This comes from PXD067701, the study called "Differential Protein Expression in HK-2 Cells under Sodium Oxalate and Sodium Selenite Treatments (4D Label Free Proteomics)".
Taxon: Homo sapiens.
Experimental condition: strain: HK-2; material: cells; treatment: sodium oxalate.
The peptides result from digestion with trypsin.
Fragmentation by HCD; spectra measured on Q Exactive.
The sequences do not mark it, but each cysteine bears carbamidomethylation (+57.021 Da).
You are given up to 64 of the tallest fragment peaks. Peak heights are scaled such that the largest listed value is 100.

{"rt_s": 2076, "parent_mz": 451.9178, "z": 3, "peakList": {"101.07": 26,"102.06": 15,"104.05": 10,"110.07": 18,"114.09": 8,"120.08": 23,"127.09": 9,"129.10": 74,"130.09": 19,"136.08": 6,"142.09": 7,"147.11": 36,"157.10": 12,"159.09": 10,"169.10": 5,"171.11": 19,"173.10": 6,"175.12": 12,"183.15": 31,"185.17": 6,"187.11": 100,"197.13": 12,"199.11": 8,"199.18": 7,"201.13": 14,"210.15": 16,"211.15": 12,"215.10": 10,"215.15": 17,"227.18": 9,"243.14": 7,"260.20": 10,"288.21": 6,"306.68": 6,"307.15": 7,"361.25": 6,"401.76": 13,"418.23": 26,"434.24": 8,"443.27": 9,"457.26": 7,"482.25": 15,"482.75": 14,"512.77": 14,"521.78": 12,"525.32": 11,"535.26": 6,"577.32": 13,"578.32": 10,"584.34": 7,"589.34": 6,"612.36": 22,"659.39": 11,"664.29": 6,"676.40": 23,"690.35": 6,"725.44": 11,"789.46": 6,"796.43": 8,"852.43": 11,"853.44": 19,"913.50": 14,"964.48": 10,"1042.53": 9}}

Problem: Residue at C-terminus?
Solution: Residue: lysine (K).

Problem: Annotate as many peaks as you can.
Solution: 147.11 y1, 260.20 y2, 525.32 y4, 612.36 y5, 306.68 y5++, 725.44 y6, 913.50 y8, 457.26 y8++, 1042.53 y9, 521.78 y9++, 578.32 y10++, 418.23 y11+++, 199.11 b2, 129.10 y1-H2O, 130.09 y1-NH3, 512.77 y9-H2O++, 171.11 a2, 101.07 immonium Q, 102.06 immonium E, 104.05 immonium M, 110.07 immonium H

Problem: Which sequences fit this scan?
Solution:
1. TPIEGMLSHQLK - 0.99